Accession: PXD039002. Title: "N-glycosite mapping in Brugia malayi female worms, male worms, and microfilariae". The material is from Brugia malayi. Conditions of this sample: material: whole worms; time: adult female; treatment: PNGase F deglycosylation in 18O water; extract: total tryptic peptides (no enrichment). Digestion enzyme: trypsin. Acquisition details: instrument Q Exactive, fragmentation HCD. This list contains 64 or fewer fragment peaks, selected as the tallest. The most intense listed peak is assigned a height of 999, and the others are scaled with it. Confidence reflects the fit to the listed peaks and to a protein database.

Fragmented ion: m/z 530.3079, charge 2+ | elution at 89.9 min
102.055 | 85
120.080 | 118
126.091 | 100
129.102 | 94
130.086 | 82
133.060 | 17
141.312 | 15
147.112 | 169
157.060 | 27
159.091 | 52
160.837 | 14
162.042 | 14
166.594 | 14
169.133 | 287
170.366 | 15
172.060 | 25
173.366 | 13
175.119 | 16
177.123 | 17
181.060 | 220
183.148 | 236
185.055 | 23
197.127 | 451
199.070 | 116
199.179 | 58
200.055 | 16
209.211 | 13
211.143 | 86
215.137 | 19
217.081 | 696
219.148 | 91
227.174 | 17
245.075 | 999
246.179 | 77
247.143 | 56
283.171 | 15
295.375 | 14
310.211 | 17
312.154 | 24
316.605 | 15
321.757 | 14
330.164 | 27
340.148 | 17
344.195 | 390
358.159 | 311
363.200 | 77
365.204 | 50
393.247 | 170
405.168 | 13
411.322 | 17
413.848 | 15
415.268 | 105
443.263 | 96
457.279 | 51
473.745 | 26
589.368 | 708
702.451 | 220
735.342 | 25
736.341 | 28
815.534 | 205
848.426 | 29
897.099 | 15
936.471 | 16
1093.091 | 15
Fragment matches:
Imm-E: 102.055
Imm-F: 120.080
y1-18: 129.102
y1-17: 130.086
y1: 147.112
internal-PV-28: 169.133
internal-IP-28: 183.148
internal-PV: 197.127
internal-LI-28: 199.179
internal-IP: 211.143
a2: 217.081
internal-VF-28: 219.148
internal-LI: 227.174
b2: 245.075
y2: 246.179
internal-VF: 247.143
internal-IPV: 310.211
a3: 330.164
b3-18: 340.148
internal-PVF: 344.195
b3: 358.159
y3: 393.247
internal-PVFV: 443.263
internal-IPVF: 457.279
y5: 589.368
y6: 702.451
y7: 815.534
Suggested sequence: DELIPVFVK
Probability correct: 99%
Monoisotopic mass: 1058.6012 Da
Mass error: +0.0 ppm
Matched intensity: 82%
Bonds covered: 6 of 8
Source protein: alpha-glucosidase (bma-aagr-2, A0A0H5SBG3)
Position in protein: 774-782
Taxon: Brugia malayi
Observed mass: 1058.601 Da
Stretches of unproven order: D1-E2, P5-V6